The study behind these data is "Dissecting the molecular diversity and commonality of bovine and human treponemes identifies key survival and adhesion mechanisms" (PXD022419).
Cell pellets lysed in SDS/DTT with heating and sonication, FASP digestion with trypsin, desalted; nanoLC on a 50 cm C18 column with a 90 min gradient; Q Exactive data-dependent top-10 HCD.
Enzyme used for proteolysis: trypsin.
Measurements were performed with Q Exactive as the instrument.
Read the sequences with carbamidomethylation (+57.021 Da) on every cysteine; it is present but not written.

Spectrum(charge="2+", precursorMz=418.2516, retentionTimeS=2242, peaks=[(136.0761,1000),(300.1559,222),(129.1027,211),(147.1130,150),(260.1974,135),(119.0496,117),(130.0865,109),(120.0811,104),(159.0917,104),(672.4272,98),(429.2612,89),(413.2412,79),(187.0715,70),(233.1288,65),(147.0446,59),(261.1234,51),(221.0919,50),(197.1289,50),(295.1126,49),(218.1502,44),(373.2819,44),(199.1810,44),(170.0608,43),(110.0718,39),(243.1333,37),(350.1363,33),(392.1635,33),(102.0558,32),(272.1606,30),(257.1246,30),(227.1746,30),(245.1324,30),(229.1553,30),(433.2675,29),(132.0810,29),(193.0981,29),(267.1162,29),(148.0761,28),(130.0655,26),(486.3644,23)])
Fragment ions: 147.1130 (y(1) +K), 260.1974 (y(2) +L), 373.2819 (y(3) +I), 486.3644 (y(4) +I), 672.4272 (y(6) +GE), 221.0919 (b(2) +YG), 350.1363 (b(3) +E), 129.1027 (y(1)-18), 130.0865 (y(1)-17), 193.0981 (a(2)), 187.0715 (internal GE), 199.1810 (internal II-28), 227.1746 (internal II), 243.1333 (internal EI), 300.1559 (internal GEI), 413.2412 (internal GEII), 102.0558 (E immonium), 136.0761 (Y immonium)
Putative peptide: YGEIILK
Match confidence: 0.99
Close rivals: none
Matched intensity: 68%
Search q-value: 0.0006
Neutral mass: 834.489 Da
Order not fixed by the main ion series: none